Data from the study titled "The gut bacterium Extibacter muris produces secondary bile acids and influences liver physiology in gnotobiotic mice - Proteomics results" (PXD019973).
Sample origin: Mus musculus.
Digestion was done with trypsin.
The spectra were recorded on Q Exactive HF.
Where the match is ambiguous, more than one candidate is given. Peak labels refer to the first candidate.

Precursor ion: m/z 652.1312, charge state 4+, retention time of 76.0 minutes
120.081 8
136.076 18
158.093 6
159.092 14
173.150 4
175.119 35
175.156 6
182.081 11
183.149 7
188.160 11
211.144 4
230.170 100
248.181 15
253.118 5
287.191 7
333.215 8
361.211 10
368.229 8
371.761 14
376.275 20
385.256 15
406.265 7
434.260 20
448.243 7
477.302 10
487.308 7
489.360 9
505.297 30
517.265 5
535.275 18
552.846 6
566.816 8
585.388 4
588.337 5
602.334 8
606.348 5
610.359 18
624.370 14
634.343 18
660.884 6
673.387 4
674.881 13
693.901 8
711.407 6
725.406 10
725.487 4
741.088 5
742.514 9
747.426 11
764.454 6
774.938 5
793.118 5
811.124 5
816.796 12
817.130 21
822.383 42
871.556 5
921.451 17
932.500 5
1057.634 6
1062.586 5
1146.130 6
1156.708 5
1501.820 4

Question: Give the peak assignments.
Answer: 230.170 -> tag ion, 175.119 -> y1, 634.343 -> b4, 610.359 -> b7 2+, 535.275 -> b3, 385.256 -> y3, 159.092 -> Imm-W, 371.761 -> y4 2+, 674.881 -> b8 2+, 747.426 -> b5, 361.211 -> b1, 725.406 -> b9 2+, 742.514 -> y4, 602.334 -> internal K(+229.16)DE, 368.229 -> y3-NH3, 693.901 -> y9 2+, 333.215 -> a1, 448.243 -> b2, 158.093 -> y1-NH3, 552.846 -> b6 2+, 1057.634 -> y6, 741.088 -> b13 3+, 774.938 -> b10 2+, 871.556 -> y5, 932.500 -> b12 2+, 517.265 -> b3-H2O, 606.348 -> a4, 1156.708 -> y7, 1501.820 -> y10, 673.387 -> internal WEK(+229.16), 725.487 -> y4-NH3

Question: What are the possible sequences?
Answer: (+229.16)-MSSVLK(+229.16)DETVWEK(+229.16)PLR
Estimated probability: 0.99

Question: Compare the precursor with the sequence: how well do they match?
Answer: Since the calculated m/z is 652.1302, the error works out to +1.5 ppm.

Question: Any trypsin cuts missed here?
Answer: Yes, 1: after K6.